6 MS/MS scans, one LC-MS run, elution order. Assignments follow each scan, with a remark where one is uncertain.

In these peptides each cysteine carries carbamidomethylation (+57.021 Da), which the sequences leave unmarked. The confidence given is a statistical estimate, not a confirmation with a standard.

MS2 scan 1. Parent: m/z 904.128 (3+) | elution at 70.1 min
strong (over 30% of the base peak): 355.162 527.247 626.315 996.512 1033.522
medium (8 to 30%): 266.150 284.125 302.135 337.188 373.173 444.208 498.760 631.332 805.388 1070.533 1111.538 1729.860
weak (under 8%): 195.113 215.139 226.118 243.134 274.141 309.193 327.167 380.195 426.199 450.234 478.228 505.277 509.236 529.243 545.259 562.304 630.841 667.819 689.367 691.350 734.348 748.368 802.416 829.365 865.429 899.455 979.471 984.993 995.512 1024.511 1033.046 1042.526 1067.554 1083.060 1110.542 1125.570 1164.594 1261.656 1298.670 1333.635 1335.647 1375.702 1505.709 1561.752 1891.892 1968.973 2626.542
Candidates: none found

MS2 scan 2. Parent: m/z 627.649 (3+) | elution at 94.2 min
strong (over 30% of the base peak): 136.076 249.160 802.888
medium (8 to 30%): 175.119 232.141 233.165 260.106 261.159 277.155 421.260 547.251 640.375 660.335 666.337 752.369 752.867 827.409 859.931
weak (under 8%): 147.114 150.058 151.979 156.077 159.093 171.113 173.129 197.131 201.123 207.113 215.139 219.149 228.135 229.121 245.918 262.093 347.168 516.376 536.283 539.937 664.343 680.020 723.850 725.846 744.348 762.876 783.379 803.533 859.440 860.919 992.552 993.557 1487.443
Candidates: {"YITGDQLGALYQDFVR + a sodium ion in place of a proton (+21.982 Da) (site open)": 0.90}
Ions assigned: imm. Y 136.08; internal-LG 171.11; y1 175.12; internal-IT-H2O 197.13; internal-IT 215.14; a2 249.16; b2 277.16; y3 421.26; y4 536.28; y5 664.34; y12++ 723.85; y13++ 752.37; y13++ M+1 752.87; y14++ 802.89; y6 827.41; y15++ 859.44

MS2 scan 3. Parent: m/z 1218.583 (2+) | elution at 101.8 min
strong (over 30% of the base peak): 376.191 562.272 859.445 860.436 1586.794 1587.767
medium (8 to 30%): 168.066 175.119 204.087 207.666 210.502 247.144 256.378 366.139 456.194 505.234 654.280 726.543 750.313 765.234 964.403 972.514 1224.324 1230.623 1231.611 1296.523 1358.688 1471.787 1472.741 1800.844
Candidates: {"VFEEMNVDLQ(deam)EELPSLWNSR": 0.50, "VFEEMNVDLQEELPSLWNSR picked at isotope +1": 0.40}
Ions assigned (first sequence): y1 175.12; b2 247.14; b3 376.19; b4 505.23; y4 562.27; b6 750.31; y7 859.45; b8 964.40; y8 972.51; y10 1230.62; y12 1472.74; y13 1587.77; y15 1800.84

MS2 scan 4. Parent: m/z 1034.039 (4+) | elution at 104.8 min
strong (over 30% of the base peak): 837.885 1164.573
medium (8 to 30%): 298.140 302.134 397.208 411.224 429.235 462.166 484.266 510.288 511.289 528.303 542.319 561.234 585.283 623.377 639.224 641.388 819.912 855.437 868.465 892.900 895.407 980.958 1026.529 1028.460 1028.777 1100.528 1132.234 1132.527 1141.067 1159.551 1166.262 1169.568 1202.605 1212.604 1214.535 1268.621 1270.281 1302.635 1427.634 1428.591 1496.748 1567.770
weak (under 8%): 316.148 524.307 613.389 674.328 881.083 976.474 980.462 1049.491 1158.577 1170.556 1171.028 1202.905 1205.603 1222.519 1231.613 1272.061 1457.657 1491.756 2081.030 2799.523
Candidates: {"LLVDSLPPSTKPFQEAQSELNQAAADLNQSAGEVVHATR picked at isotope +1": 0.75, "LLVDSLPPSTKPFQEAQ(deam)SELNQAAADLNQSAGEVVHATR": 0.10, "anything else": 0.15}
Ions assigned (first sequence): internal-DSL-H2O 298.14; internal-VDS 302.13; internal-DSL 316.15; y4 484.27; b5-H2O 510.29; internal-PPSTK 511.29; b5 528.30; a6 613.39; b6-H2O 623.38; b6 641.39; y16++ 819.91; y17++ 855.44; y8 868.47; y19++ 976.47; y10 1026.53; y32+++ 1132.23; y22-NH3++ 1132.53; y22++ 1141.07; y33+++ 1164.57; y24-H2O++ 1231.61; y12 1268.62; y37+++ 1302.64; y14 1496.75; y15 1567.77

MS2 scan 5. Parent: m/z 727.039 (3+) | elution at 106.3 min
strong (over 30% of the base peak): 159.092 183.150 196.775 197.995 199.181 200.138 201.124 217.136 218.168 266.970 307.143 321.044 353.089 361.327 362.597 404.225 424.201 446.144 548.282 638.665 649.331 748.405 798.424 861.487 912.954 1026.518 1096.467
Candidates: {"M(ox)SSELFTLTYGALVTQLCK picked at isotope +1": 0.90}
Elemental formula: C96H156N22O31S2
Bond coverage: 5 of 18
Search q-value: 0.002
Ions assigned: y2 307.14; y4 548.28; y5 649.33; y6 748.41; y7 861.49

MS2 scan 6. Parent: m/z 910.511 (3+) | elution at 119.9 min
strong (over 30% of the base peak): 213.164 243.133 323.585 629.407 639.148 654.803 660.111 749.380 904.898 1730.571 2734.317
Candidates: none found

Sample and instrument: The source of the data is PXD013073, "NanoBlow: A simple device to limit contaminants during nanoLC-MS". Origin (species): Mus musculus. The study tests a simple gas-curtain device (NanoBlow) that keeps contaminant ions out of the mass spectrometer inlet during nanoLC-MS. A mouse brain tryptic digest was injected repeatedly at two peptide loads to follow contaminant build-up and peptide identifications over many injections. Whole mouse brain lysed in SDC, reduced/alkylated, trypsin digested, HLB-SPE cleanup; Easy-nLC 1000 with 7 cm C18-AQ column, 12 or 120 min gradients, Q Exactive positive mode, top-15 DDA HCD. Peptides were produced with trypsin as the protease. The spectra come from Q Exactive, and fragmentation was by HCD.